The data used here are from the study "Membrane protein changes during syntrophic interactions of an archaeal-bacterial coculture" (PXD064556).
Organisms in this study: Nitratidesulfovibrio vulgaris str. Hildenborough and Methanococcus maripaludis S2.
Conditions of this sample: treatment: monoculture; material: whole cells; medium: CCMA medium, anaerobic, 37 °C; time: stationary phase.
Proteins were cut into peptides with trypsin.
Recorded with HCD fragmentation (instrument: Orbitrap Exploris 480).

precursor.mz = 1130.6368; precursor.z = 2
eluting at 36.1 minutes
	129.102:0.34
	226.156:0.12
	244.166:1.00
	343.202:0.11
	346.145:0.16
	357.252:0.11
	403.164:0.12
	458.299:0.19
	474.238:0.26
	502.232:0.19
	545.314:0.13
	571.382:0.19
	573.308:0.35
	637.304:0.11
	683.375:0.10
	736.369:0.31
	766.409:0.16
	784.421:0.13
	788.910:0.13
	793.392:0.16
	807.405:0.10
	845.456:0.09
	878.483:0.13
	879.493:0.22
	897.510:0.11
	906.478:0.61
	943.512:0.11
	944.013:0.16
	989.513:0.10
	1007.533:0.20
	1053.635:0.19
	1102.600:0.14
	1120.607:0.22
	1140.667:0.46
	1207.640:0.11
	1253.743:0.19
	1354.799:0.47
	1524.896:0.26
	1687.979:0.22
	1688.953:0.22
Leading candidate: VKDMVYGITISGSGPAIITIPK (confidence 99%)
PTMs: none
Calculated mass: 2259.2548 Da
Precursor mass error: +1.9 ppm
Backbone bonds with an ion: 14 of 21
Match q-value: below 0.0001
Protein: Homoserine kinase (thrB, Q6M0H5)
Protein's organism: Methanococcus maripaludis
Measured neutral mass: 2259.259 Da
Order not fixed by the main ion series: V1-D3, G12-A16, P21-K22
What each peak is:
m/z 129.102: y1-H2O+
m/z 226.156: y2-H2O+
m/z 244.166: y2+
m/z 343.202: b3+
m/z 346.145: internal DMV
m/z 357.252: y3+
m/z 458.299: y4+
m/z 474.238: b4+
m/z 545.314: a5+
m/z 571.382: y5+
m/z 573.308: b5+
m/z 736.369: b6+
m/z 788.910: b16++
m/z 793.392: b7+
m/z 845.456: b17++
m/z 878.483: a8+
m/z 906.478: b8+
m/z 943.512: b19-H2O++
m/z 944.013: b19-NH3++
m/z 989.513: b9-H2O+
m/z 1007.533: b9+
m/z 1053.635: y11+
m/z 1102.600: b10-H2O+
m/z 1120.607: b10+
m/z 1140.667: y12+
m/z 1207.640: b11+
m/z 1253.743: y13+
m/z 1354.799: y14+
m/z 1524.896: y16+
m/z 1687.979: y17+